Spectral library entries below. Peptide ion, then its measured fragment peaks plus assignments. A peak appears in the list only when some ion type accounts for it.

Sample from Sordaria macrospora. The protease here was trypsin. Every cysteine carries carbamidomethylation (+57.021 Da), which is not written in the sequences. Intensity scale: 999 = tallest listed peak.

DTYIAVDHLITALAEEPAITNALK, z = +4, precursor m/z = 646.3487
189.0874 94 a2+
199.0718 20 b2-H2O+
201.0867 97 internal AE
216.0960 12 internal TN
217.0817 53 b2+
231.0960 11 internal EE-CO
241.0812 38 internal EE-H2O
249.1586 29 internal YI-CO
259.0925 59 internal EE
260.1971 19 y2+
277.1540 14 internal YI
282.1815 16 internal PAI
286.1752 15 internal ITA
287.1350 43 internal TNA
312.1183 11 internal AEE-H2O
314.1703 17 internal LAE
330.1287 35 internal AEE
362.1346 139 b3-H2O+
366.1744 12 internal DHL
380.1449 59 b3+
400.2167 32 internal AITN
445.2750 63 y4+
493.2255 25 b4+
497.2736 10 internal PAITN
546.3241 228 y5+
564.2635 17 b5+
568.3074 53 internal PAITNA
659.4083 235 y6+
730.4451 196 y7+
827.4984 999 y8+
915.4132 46 b8+
938.5119 17 y9-H2O+
956.5305 50 y9+
1028.5052 135 b9+
1085.5663 29 y10+
1141.5806 83 b10+
1224.6085 136 b11-H2O+
1242.6304 16 b11+
1295.6562 144 b12-H2O+
1313.6738 90 b12+
1426.7388 30 b13+
Certainty: 99%

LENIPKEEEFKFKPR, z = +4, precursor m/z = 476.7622
175.1192 53 y1+
200.1390 289 internal NI-CO
215.1389 231 a2+
226.0816 128 internal EN-H2O
226.1542 122 internal PK
228.1340 29 internal NI
243.1339 77 b2+
244.0921 246 internal EN
255.1448 12 y2-NH3+
272.1710 120 y2+
276.1693 37 internal FK
337.1841 29 internal PKE-H2O
355.1968 49 internal PKE
357.1752 53 b3+
400.2650 91 y3+
484.2415 10 internal PKEE
531.7855 13 y8-H2O++
540.7936 12 y8++
547.3347 320 y4+
554.6295 10 y13+++
596.3096 11 y9-H2O++
596.8082 33 y9-NH3++
613.2812 72 internal PKEEE
660.8457 11 y10-NH3++
675.4250 110 y5+
708.8715 15 y11-H2O++
709.3784 35 y11-NH3++
760.3445 69 internal PKEEEF
822.4912 180 y6+
951.5321 61 y7+
1080.5813 67 y8+
1209.6387 223 y9+
1337.7205 141 y10+
1434.7687 999 y11+
1772.9242 47 y14-H2O+
1773.9272 278 y14-NH3+
Certainty: 99%